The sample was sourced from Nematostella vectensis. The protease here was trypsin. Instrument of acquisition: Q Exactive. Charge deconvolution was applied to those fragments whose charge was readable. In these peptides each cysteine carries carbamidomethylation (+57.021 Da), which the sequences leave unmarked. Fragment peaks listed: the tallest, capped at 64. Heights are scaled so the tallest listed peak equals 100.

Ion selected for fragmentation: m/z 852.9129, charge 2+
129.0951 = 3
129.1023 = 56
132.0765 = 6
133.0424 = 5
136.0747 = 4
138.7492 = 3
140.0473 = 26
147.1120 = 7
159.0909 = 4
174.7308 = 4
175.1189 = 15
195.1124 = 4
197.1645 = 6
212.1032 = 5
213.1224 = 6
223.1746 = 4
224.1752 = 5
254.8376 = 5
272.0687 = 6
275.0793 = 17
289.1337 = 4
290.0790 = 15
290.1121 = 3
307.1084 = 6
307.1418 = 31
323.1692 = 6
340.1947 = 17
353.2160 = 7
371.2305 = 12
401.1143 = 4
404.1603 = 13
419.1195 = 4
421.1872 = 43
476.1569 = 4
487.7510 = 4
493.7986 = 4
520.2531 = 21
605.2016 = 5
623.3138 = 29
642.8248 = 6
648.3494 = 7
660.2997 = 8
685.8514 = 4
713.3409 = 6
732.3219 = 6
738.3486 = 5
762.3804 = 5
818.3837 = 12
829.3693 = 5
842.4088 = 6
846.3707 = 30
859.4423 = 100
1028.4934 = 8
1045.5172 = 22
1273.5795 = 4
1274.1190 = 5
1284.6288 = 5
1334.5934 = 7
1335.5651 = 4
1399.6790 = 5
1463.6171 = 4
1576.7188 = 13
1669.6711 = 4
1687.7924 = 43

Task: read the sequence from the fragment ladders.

The neutral mass of the precursor (m/z 852.9129, 2+) is 1703.811 Da.

The y ladder begins at 19.018 (water plus a proton) and is read from the C-terminus:
y1 147.1120: +128.0942 = K
y2 307.1418: +160.0298 = C(+57.02)
y3 421.1872: +114.0454 = N
y4 520.2531: +99.0659 = V
y5 648.3494: +128.0963 = K
y6 762.3804: +114.0310 = N
y7 859.4423: +97.0619 = P
y8 1045.5172: +186.0749 = W
y10 1334.5934: +289.0762 = possibly C(+57.02) + E
y11 1463.6171: +129.0237 = E
y12 1576.7188: +113.1017 = L/I
Subtract the last y ion from the whole peptide (MH+): 128.10 = K

b ladder, read from the N-terminal end, beginning with a proton (1.007):
b? 371.2305: +370.2232 = an unassigned stretch
b? 660.2997: +289.0692 = possibly C(+57.02) + E
b? 846.3707: +186.0710 = W
b? 1284.6288: +438.2581 = an unassigned stretch
MH+ - H2O - last b ion: 402.18 = an unassigned stretch

From these steps alone: KLE[289.0692]WPNKVNCK. Mass does not tell L from I, so L stands for either.

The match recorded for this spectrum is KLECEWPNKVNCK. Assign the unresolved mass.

C[Carbamidomethyl]E accounts for the 289.0692 gap (calc. 289.073).
Total: 1703.812 Da calculated, 1703.811 Da from the precursor.

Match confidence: almost certain, 99%
Fragment matches: [(859.44, "y7"), (129.10, "y1-H2O"), (421.19, "y3"), (307.14, "y2"), (846.37, "b6"), (1045.52, "y8"), (520.25, "y4"), (275.08, "int NC"), (340.19, "int PNK"), (290.08, "int EC"), (1576.72, "y12"), (404.16, "y3-NH3"), (818.38, "a6"), (371.23, "b3"), (660.30, "b5"), (1028.49, "y8-NH3"), (1334.59, "y10"), (648.35, "y5"), (353.22, "b3-H2O"), (147.11, "y1"), (272.07, "int EC-H2O"), (713.34, "int PNKVNC"), (732.32, "y11++"), (842.41, "y7-NH3"), (642.82, "b10++"), (1284.63, "b10"), (224.18, "b2-H2O"), (762.38, "y6"), (212.10, "int PN"), (605.20, "int ECEW"), (133.04, "imm(C(cam))"), (1463.62, "y11"), (476.16, "int CEW"), (159.09, "imm(W)"), (289.13, "y2-H2O"), (419.12, "int ECE"), (401.11, "int ECE-H2O"), (290.11, "y2-NH3")]